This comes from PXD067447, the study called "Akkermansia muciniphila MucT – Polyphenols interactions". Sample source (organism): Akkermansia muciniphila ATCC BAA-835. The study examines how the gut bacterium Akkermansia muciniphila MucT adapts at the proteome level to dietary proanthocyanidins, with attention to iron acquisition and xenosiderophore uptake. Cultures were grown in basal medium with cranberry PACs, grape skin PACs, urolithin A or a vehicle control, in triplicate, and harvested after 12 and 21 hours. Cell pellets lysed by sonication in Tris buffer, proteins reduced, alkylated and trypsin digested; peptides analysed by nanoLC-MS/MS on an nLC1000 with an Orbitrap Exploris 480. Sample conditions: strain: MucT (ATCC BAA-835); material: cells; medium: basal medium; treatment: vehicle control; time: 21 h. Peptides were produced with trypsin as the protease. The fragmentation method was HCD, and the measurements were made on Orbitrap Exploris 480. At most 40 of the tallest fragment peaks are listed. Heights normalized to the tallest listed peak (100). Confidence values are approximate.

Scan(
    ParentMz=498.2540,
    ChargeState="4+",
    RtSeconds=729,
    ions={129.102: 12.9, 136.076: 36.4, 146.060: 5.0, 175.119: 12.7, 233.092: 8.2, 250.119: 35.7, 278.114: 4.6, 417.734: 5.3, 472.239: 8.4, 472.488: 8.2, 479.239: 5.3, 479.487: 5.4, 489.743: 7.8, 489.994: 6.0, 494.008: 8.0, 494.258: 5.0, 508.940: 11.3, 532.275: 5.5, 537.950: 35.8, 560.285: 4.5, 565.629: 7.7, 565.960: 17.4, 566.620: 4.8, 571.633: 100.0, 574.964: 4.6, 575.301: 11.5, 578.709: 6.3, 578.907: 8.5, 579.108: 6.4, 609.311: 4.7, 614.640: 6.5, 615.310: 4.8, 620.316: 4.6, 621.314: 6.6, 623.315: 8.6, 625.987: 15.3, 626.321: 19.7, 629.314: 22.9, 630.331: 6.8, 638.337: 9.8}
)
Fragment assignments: 175.12 = y1 +R; 638.34 = y5; 417.73 = y7++ +PV; 508.94 = y12+++; 537.95 = y13+++ +S; 571.63 = y14+++ +T; 625.99 = y15+++ +Y; 278.11 = b2 +NY; 621.31 = y5-NH3; 250.12 = a2; 136.08 = Y immonium; 626.32 = y15+++ isotope
Rank 1: NYTSYKERNPVGSYRR
Match confidence: fairly high
Molecular formula: C86H132N28O27
Precursor error: +2.6 ppm
Cleavages seen: 7 of 15
From protein: beta-galactosidase (Amuc_0824, B2UQC2)
Location: 150-165
Organism: Akkermansia muciniphila